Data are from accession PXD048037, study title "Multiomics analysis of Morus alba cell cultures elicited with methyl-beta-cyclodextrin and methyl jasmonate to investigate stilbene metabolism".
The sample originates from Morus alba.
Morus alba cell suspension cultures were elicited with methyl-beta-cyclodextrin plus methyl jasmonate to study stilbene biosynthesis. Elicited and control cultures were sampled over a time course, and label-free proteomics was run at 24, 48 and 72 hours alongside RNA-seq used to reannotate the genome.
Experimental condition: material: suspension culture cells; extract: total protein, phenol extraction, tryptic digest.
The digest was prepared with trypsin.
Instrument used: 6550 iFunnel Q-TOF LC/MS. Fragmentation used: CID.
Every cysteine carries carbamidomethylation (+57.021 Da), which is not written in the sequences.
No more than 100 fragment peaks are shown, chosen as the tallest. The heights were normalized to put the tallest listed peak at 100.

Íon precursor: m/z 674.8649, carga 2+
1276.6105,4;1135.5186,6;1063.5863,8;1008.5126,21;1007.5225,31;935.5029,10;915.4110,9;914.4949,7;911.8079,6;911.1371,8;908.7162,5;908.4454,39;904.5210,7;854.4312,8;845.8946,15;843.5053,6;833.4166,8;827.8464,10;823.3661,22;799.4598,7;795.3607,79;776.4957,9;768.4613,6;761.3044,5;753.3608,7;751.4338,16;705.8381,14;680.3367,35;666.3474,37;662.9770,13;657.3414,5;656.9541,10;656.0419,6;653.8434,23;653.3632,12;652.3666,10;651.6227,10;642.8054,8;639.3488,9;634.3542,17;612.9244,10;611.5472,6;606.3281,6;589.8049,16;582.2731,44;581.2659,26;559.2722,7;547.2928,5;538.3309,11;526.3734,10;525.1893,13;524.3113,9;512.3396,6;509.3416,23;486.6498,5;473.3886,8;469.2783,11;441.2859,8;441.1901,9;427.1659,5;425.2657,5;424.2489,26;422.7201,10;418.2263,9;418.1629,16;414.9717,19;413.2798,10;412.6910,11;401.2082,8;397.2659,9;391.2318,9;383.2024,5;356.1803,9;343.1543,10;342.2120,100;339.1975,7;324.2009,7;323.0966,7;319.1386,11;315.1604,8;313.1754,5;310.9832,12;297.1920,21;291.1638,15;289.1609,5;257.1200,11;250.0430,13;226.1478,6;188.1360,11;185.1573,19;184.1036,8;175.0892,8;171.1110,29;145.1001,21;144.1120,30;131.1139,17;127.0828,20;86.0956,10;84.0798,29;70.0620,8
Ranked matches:
#1 LGK[Carbamyl]VLDVYENR (prob. 0.90)
Mods: carbamylation on K3; Calculated monoisotopic mass: 1347.7147 Da; Precursor mass error: +0.4 ppm; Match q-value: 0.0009; Observed mass: 1347.715 Da
Peak labels: imm. L/I 86.0956 | b2 171.1110 | y2 289.1609 | b3-H2O 324.2009 | b3 342.2120 | b4-NH3 424.2489 | b4 441.2859 | y4 581.2659 | y9++ 589.8049 | b6-NH3 652.3666 | parent-NH3++ 666.3474 | y5 680.3367 | b7-NH3 751.4338 | b7 768.4613 | y6 795.3607 | y7 908.4454 | b8-NH3 914.4949 | y8 1007.5225